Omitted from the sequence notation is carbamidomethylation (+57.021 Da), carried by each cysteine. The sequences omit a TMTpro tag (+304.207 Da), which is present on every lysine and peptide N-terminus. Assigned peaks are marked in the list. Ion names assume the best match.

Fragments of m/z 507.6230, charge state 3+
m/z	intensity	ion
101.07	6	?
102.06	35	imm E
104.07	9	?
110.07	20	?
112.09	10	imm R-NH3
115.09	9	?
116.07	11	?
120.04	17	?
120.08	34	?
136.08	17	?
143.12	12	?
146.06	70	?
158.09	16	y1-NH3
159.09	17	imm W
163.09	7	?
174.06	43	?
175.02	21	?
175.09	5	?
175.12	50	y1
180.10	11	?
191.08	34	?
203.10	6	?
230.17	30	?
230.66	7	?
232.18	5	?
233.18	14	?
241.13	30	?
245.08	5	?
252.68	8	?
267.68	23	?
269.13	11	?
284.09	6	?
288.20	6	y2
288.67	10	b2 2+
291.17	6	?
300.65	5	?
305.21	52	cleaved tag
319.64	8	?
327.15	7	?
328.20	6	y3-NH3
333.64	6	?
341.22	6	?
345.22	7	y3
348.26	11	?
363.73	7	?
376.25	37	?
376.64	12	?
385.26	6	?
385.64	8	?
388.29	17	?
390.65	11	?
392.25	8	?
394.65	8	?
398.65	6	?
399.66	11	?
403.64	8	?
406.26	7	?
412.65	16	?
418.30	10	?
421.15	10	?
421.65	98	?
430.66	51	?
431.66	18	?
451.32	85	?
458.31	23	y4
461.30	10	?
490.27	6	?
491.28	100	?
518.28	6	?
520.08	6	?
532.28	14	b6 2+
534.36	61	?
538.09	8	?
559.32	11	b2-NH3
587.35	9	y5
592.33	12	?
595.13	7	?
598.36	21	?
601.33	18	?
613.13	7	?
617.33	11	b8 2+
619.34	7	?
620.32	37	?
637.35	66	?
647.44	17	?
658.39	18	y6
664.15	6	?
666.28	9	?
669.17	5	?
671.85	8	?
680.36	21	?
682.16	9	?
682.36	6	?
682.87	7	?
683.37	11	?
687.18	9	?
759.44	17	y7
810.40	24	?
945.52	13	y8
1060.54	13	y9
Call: RDWTAELGIR
How sure: probable
Modifications: only the fixed ones | Elemental formula: C61[13C]7H110N18[15N]2O19 | Calculated monoisotopic mass: 1519.8432 Da | Mass error: +2.6 ppm | Intensity explained: 19% | Taxon: Homo sapiens | Residues the ladder does not order: none

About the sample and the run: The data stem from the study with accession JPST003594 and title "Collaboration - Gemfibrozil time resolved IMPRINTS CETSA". Sample origin: Homo sapiens. Recorded for this sample: strain: PC3; fraction: 12. Peptides were generated by digestion with trypsin. Precursors were fragmented using HCD; instrument: Q Exactive.